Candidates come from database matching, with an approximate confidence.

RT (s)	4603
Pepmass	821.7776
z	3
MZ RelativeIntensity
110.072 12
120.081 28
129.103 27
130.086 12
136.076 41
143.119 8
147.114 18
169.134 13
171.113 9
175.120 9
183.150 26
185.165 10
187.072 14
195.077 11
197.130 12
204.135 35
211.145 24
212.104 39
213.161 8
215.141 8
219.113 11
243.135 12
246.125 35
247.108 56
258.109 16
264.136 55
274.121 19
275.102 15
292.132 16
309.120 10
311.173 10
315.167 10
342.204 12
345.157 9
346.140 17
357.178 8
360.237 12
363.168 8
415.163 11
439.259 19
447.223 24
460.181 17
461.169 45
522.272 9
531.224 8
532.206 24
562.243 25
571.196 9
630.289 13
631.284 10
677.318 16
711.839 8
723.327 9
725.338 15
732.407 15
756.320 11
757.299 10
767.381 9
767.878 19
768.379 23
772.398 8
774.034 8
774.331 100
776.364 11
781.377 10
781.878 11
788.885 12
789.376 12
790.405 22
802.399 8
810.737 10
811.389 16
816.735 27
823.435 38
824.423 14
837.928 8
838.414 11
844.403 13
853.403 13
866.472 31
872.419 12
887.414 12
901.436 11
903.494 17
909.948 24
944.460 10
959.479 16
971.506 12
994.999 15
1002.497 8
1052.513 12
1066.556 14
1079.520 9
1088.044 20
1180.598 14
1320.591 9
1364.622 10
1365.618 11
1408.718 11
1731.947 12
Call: NPNPVPIPLIDINYLIDSDGRK
Match probability: 0.99
PTMs: none
Chemical formula: C111H179N29O34
Precursor error: -2.4 ppm
Share of listed intensity explained: 20%
Neutral mass: 2462.311 Da
Peak assignments: 129.10 (y1-H2O), 130.09 (y1-NH3), 136.08 (imm. Y), 147.11 (y1), 195.08 (b2-NH3), 212.10 (b2), 309.12 (b3-NH3), 360.24 (y3), 522.27 (b5), 677.32 (y6), 732.41 (b7), 772.40 (y7-H2O), 790.41 (y7), 866.47 (y15^2), 903.49 (y8), 1066.56 (y9), 1180.60 (y10), 1408.72 (y12), 1731.95 (y15)

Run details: Proteins were subjected to digestion with trypsin. Note that fragmentation was by HCD.